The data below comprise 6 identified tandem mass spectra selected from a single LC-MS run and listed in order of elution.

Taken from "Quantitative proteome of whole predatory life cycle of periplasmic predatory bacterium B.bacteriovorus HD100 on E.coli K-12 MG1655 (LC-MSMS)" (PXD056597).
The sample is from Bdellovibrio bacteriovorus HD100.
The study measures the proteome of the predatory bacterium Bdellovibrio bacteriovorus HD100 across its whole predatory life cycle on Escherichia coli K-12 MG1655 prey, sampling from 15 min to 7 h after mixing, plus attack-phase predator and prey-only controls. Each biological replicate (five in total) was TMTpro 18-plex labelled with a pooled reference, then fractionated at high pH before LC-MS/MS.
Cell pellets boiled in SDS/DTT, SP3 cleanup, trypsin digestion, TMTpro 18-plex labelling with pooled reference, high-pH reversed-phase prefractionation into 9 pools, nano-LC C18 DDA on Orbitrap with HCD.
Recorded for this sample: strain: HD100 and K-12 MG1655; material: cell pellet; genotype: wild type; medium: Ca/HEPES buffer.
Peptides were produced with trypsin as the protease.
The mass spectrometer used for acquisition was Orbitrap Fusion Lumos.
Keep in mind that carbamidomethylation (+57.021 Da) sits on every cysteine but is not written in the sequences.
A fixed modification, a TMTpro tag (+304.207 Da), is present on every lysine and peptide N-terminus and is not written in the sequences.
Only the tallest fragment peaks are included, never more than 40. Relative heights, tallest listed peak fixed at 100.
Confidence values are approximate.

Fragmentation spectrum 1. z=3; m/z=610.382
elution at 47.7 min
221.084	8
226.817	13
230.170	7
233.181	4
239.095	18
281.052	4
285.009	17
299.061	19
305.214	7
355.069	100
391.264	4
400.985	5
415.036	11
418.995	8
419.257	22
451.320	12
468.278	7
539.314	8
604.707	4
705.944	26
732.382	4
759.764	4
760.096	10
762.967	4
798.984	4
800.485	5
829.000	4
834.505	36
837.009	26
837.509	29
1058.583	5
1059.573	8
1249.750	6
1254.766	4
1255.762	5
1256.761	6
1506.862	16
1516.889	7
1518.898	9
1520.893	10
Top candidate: NPSETLKK
Est. probability: 0.90
Calculated monoisotopic mass: 1828.1240 Da
From protein: nitrite reductase (cytochrome; ammonia-forming) (nrfA, Q6MJF3)
Peak annotations:
- tag ion, 305.214
- a1, 391.264
- b1, 419.257
- y1, 451.320
- precursor-NH3+++, 604.707
- y7++, 705.944
- b4, 732.382

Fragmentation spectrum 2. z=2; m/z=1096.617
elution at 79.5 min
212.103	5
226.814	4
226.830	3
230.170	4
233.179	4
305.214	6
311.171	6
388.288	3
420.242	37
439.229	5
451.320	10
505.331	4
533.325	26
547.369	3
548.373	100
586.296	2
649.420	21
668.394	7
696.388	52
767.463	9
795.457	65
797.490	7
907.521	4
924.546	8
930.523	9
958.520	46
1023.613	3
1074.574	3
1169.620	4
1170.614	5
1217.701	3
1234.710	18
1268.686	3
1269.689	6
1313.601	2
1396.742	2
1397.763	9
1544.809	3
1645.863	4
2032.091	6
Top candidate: DIYVYPNVQFTPK
Est. probability: 0.99
Calculated monoisotopic mass: 2191.2174 Da
From protein: Uncharacterized protein (Bd2005, Q6MLK3)
Peak annotations:
- internal PN, 212.103
- tag ion, 305.214
- internal PNV, 311.171
- b1, 420.242
- internal PNVQ, 439.229
- y1, 451.320
- a2, 505.331
- b2, 533.325
- y2, 548.373
- internal PNVQF, 586.296
- y3, 649.420
- a3, 668.394
- b3, 696.388
- a4, 767.463
- b4, 795.457
- y5-NH3, 907.521
- y5, 924.546
- a5, 930.523
- b5, 958.520
- y6, 1023.613
- b7, 1169.620
- b7 isotope, 1170.614
- y8, 1234.710
- b8, 1268.686
- b9, 1396.742
- y9, 1397.763

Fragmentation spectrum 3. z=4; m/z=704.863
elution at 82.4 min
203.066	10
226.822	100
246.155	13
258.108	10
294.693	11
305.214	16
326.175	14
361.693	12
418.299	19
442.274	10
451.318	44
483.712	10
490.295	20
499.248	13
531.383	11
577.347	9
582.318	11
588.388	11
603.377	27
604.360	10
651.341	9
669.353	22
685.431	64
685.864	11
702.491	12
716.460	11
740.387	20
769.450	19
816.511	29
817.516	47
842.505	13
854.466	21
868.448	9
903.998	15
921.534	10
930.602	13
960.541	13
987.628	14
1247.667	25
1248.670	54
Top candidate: NYSAQEAFDMGMVNAVVPHK
Est. probability: 0.90
Calculated monoisotopic mass: 2815.4283 Da
From protein: 1,4-dihydroxy-2-naphthoyl-CoA synthase (menB, Q6MHP8)
Peak annotations:
- y2++, 294.693
- tag ion, 305.214
- y1, 451.318
- b2, 582.318
- b3-H2O, 651.341
- b3, 669.353
- y3, 685.431
- b4, 740.387
- b5, 868.448

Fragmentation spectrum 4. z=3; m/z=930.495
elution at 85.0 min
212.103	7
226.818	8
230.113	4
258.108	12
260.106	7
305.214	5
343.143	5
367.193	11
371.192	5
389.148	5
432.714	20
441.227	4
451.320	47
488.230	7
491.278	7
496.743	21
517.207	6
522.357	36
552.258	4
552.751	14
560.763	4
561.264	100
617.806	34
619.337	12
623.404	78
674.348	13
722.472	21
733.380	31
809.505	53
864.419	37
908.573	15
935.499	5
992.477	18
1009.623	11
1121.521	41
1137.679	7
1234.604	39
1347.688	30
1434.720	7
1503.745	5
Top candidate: GEQNMQELISSMQTVSVTAK
Est. probability: 0.99
Calculated monoisotopic mass: 2788.4596 Da
From protein: Methyl-accepting chemotaxis protein (trg, Q6MJZ4)
Peak annotations:
- internal QT-H2O, 212.103
- internal QT, 230.113
- internal EQ, 258.108
- internal MQ, 260.106
- tag ion, 305.214
- internal QEL, 371.192
- internal MQE, 389.148
- y1, 451.320
- b2, 491.278
- y2, 522.357
- b3, 619.337
- y3, 623.404
- y4, 722.472
- b4, 733.380
- y5, 809.505
- b5, 864.419
- y6, 908.573
- b6, 992.477
- y7, 1009.623
- b7, 1121.521
- y8, 1137.679
- b8, 1234.604
- b9, 1347.688
- b10, 1434.720
- b11-H2O, 1503.745

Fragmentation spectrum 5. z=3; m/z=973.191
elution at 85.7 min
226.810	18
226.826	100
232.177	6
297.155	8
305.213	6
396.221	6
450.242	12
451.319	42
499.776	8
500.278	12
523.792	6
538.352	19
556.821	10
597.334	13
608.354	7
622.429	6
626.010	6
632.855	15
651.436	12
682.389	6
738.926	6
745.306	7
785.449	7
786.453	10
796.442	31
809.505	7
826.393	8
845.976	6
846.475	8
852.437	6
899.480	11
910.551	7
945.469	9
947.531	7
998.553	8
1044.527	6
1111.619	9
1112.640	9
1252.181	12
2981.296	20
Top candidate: TTTYQVLLFEQDYTTSAISK
Est. probability: 0.90
Calculated monoisotopic mass: 2916.5618 Da
From protein: Putative outer membrane protein (Bd3059, Q6MIT9)
Peak annotations:
- tag ion, 305.213
- y1, 451.319
- y2, 538.352
- b3, 608.354
- y3, 651.436
- y5, 809.505
- b5, 899.480
- y6, 910.551
- b6, 998.553
- b7, 1111.619

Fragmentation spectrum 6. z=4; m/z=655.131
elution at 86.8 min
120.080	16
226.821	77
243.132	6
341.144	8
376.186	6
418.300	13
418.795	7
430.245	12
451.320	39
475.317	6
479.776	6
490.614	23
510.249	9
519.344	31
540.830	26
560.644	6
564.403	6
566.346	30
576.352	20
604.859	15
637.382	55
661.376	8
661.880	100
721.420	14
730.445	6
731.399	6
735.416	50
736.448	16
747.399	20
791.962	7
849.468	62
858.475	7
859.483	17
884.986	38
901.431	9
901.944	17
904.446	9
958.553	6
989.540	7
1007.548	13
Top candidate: KVEDAGNFLDALVADK
Est. probability: 0.99
Calculated monoisotopic mass: 2616.4945 Da
From protein: Outer membrane protein (Bd2767, Q6MJK8)
Peak annotations:
- imm. F, 120.080
- internal FLD, 376.186
- b2++, 418.795
- y1, 451.320
- b4++, 540.830
- y2, 566.346
- b5++, 576.352
- b6++, 604.859
- y3, 637.382
- b7++, 661.880
- b8++, 735.416
- y4, 736.448
- b9++, 791.962
- b10++, 849.468
- b11++, 884.986